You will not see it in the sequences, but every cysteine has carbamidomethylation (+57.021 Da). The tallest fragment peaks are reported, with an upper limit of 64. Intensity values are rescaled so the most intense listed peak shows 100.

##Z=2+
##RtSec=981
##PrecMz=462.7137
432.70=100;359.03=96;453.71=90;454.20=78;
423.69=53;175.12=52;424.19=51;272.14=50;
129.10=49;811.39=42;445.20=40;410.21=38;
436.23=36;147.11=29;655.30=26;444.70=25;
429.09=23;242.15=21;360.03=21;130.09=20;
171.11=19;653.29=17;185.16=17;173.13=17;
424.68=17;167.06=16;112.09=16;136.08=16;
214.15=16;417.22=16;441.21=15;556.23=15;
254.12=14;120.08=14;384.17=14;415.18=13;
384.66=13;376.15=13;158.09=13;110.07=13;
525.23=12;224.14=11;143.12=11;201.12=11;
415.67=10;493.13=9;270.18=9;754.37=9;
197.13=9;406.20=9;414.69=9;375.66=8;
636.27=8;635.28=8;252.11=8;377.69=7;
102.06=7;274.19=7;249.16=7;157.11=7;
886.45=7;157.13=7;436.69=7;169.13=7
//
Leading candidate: QLLDQNR with a calcium ion in place of two protons (+37.947 Da); the site is not settled
Confidence in the match: about even
Fragment ions: parent-H2O^2 (453.71); parent-NH3^2 (454.20); y1 (175.12); y2-NH3 (272.14); b2 (242.15); R-NH3 immonium (112.09); a2 (214.15); y3 (417.22); y1-NH3 (158.09); b2-H2O (224.14); b5 (636.27); y1-H2O (157.11)

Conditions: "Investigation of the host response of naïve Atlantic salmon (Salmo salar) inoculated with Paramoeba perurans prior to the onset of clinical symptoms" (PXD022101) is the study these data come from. In terms of species, the sample is from Salmo salar. Sample details: material: blood serum. The peptides come from proteins digested with trypsin. Fragmentation was carried out by HCD, with Q Exactive as the instrument.